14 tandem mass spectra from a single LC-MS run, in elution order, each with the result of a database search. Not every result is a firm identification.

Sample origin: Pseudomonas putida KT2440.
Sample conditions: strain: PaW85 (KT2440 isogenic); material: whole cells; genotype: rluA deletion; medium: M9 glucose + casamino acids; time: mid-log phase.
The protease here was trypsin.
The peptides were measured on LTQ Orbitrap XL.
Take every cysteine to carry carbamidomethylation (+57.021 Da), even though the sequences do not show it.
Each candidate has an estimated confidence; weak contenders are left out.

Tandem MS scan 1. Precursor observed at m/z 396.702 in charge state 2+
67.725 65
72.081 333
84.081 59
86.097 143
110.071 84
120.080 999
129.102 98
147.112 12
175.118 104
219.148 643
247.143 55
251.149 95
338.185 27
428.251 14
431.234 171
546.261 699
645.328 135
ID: FVDNAAR, 85%
Annotated peaks: V immonium at 72.081; F immonium at 120.080; y1 at 175.118; a2 at 219.148; b2 at 247.143; y4 at 431.234; y5 at 546.261; y6 at 645.328

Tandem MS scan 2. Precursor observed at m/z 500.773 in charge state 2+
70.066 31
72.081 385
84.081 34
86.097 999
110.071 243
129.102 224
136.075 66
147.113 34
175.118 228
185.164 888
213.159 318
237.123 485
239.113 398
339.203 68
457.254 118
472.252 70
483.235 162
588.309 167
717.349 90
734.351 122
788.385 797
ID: LVAEGEQVR, 85%
Annotated peaks: V immonium at 72.081; L/I immonium at 86.097; y1 at 175.118; a2 at 185.164; b2 at 213.159; y5 at 588.309; y6 at 717.349; y7 at 788.385

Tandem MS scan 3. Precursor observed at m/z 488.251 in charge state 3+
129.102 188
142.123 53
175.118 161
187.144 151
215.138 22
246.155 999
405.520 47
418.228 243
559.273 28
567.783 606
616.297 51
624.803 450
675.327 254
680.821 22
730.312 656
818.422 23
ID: LTNPSDQNYVRR, 90%
Annotated peaks: y1 at 175.118; a2 at 187.144; b2 at 215.138; y6^2 at 418.228; y9-NH3^2 at 559.273; y9^2 at 567.783; y10-NH3^2 at 616.297; y10^2 at 624.803; y11^2 at 675.327; y6-NH3 at 818.422

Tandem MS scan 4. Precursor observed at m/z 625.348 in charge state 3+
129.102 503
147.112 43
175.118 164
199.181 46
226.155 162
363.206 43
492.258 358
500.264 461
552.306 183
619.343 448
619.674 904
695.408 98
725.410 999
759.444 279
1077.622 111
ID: QPATSPSKPAAIPKPMPR, 90%
Annotated peaks: y1 at 175.118; KP internal at 226.155; y6^2 at 363.206; y4 at 500.264; precursor-H2O^3 at 619.343; precursor-NH3^3 at 619.674; y13^2 at 695.408; y6 at 725.410; y10 at 1077.622

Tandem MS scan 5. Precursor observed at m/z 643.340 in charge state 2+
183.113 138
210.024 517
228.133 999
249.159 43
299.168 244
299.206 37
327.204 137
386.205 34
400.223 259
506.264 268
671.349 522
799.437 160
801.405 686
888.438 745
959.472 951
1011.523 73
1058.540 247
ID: GAVVASPTVEEAR, 90%
Annotated peaks: b3 at 228.133; a4 at 299.206; b4 at 327.204; y7 at 801.405; y8 at 888.438; y9 at 959.472; y10 at 1058.540

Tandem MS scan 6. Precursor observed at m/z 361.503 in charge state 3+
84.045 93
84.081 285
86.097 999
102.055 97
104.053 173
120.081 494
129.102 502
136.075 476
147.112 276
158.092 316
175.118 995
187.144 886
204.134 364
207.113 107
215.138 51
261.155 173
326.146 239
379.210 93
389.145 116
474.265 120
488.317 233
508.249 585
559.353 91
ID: not identified

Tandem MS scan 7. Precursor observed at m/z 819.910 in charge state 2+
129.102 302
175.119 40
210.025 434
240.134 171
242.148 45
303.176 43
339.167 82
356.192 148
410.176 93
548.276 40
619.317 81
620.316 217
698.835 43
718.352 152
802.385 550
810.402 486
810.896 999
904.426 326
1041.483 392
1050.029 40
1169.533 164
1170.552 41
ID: not identified

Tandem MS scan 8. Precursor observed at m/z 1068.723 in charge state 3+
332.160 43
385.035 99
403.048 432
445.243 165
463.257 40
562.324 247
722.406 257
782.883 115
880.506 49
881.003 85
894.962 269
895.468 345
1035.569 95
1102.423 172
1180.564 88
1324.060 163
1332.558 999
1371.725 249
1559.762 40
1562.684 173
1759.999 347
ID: none found

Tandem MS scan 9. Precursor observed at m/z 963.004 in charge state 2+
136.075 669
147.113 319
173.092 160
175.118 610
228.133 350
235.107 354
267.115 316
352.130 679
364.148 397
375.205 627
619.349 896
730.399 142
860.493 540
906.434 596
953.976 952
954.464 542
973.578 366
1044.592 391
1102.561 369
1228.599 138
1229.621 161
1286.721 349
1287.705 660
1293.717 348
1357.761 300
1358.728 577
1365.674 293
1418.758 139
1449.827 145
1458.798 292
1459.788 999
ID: none found

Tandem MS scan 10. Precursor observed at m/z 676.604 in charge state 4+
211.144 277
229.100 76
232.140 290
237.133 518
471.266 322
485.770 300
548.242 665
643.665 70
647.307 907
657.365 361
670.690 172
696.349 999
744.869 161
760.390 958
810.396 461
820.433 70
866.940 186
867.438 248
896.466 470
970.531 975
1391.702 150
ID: no confident match

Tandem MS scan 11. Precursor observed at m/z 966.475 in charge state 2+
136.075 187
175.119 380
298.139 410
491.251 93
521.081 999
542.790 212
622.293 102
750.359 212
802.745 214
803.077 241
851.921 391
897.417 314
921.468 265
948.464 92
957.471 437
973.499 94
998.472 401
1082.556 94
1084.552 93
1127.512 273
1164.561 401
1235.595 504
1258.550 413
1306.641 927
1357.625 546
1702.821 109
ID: QTPAEVAANEGTAAVEAFR, 90%
Annotated peaks: y1 at 175.119; PAE internal at 298.139; y17^2 at 851.921; y9 at 921.468; precursor-H2O^2 at 957.471; y11 at 1164.561; y12 at 1235.595; y13 at 1306.641; y17 at 1702.821

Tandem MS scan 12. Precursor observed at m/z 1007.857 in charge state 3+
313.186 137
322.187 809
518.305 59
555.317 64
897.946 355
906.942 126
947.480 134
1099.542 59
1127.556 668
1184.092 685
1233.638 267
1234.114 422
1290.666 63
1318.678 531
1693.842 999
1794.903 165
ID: no peptide assigned

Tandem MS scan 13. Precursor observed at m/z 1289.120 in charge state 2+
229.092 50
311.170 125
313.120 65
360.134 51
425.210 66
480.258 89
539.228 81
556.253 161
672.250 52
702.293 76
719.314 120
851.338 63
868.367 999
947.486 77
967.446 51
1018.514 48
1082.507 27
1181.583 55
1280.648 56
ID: VVSFLASDGAAYVTGATVPVNGGMYM, 80%; VVSFLASEGAGYVTGATVPVNGGMYM, 5%
Another sequence also explains some of the peaks.
Annotated peaks, taking the likeliest candidate: NGG internal at 229.092; PVN internal at 311.170; y2 at 313.120; NGGM internal at 360.134; PVNGG internal at 425.210; PVNGGM internal at 556.253; y6 at 672.250; y8-NH3 at 851.338; y8 at 868.367; b10 at 947.486; y9 at 967.446; b11 at 1018.514; b12 at 1181.583; b13 at 1280.648

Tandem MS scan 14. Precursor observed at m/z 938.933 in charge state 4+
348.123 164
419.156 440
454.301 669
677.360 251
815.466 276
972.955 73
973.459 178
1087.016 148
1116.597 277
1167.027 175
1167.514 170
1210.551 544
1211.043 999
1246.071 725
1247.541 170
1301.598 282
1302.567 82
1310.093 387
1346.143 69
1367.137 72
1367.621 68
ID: none found